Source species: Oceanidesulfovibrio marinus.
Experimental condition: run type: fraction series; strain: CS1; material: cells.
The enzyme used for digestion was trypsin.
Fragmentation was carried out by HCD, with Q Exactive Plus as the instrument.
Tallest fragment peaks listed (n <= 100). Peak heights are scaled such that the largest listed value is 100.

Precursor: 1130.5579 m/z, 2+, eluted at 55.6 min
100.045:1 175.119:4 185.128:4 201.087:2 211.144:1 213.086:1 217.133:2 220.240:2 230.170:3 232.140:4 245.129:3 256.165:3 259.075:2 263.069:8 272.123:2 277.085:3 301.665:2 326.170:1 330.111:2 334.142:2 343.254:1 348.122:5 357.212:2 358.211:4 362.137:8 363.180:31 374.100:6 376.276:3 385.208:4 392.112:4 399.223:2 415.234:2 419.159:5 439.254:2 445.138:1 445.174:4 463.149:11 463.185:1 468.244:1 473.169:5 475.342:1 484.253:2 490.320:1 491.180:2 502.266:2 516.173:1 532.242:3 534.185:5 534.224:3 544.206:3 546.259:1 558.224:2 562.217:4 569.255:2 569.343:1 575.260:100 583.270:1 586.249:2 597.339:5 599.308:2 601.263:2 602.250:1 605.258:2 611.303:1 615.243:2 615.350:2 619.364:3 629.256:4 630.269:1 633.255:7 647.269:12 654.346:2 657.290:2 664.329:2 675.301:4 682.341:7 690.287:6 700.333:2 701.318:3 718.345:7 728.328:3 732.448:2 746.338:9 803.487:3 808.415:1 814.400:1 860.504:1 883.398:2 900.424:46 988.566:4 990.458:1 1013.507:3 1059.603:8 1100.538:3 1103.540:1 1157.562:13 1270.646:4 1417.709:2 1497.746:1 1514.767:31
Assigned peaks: 175.119 y1, 232.140 y2, 363.180 y3, 575.260 y5, 690.287 y6, 900.424 y8, 1013.507 y9, 1100.538 y10, 1157.562 y11, 1270.646 y12, 1417.709 y13, 1514.767 y14, 185.128 b2, 256.165 b3, 385.208 b4, 532.242 b5, 647.269 b6, 746.338 b7, 990.458 b9, 1103.540 b10, 883.398 y8-NH3, 1497.746 y14-NH3, 468.244 b5-CH4SO, 583.270 b6-CH4SO, 629.256 b6-H2O, 682.341 b7-CH4SO, 728.328 b7-H2O, 357.212 a4, 718.345 a7, 201.087 internal-AE, 211.144 internal-IP, 213.086 internal-DP, 217.133 internal-PF-CO, 245.129 internal-PF, 259.075 internal-EM(ox)-H2O, 263.069 internal-M(ox)D, 272.123 internal-AAE, 277.085 internal-EM(ox), 326.170 internal-PID, 330.111 internal-AEM(ox)-H2O, 348.122 internal-AEM(ox), 358.211 internal-PFL, 362.137 internal-M(ox)DV, 374.100 internal-EM(ox)D-H2O, 392.112 internal-EM(ox)D, 415.234 internal-PFLG, 419.159 internal-AAEM(ox), 439.254 internal-IPID, 463.149 internal-AEM(ox)D, 491.180 internal-EM(ox)DV, 502.266 internal-PFLGS, 615.350 internal-PFLGSI
Match: LAAEM(ox)DVPFLGSIPIDPDMGR
Match confidence: very high
Calculated monoisotopic mass: 2259.0915 Da
Error: +4.3 ppm
Matched intensity: 77%
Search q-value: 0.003
Precursor neutral mass: 2259.101 Da
Residues the ladder does not order: L1-A2, P14-I15, P17-D18